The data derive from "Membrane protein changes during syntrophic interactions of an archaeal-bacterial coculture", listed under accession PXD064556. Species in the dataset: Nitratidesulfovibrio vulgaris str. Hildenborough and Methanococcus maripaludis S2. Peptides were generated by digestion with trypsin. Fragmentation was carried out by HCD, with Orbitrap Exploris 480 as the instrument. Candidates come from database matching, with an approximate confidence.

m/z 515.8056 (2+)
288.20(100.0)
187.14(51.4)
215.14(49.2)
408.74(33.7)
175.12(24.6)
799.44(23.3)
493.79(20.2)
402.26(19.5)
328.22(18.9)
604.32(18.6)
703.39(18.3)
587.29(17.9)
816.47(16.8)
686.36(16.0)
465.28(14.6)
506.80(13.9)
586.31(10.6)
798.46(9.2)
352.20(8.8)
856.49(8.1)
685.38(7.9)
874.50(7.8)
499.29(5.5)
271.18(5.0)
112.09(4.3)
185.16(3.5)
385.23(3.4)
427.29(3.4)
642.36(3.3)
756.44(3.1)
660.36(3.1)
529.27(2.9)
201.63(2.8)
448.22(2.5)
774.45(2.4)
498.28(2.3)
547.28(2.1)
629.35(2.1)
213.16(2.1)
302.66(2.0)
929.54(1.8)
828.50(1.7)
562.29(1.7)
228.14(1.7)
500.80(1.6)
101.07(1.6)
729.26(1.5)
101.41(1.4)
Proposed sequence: TLLVSDARR
Conf.: 99%
Alternative assignments: n/a
Modifications: none
Intensity explained: 70%
Observed mass: 1029.597 Da
Residues the ladder does not order: S5-D6, A7-R8
Identified fragments: 112.09 [imm. R-NH3] | 175.12 [y1] | 185.16 [internal-LV-CO] | 187.14 [a2] | 213.16 [internal-LV] | 215.14 [b2] | 228.14 [internal-AR] | 302.66 [y5^2] | 328.22 [b3] | 352.20 [y6^2] | 385.23 [y3-NH3] | 402.26 [y3] | 408.74 [y7^2] | 427.29 [b4] | 465.28 [y8^2] | 506.80 [p-H2O^2] | 586.31 [y5-H2O] | 587.29 [y5-NH3] | 604.32 [y5] | 629.35 [b6] | 685.38 [y6-H2O] | 686.36 [y6-NH3] | 703.39 [y6] | 798.46 [y7-H2O] | 799.44 [y7-NH3] | 816.47 [y7] | 856.49 [b8]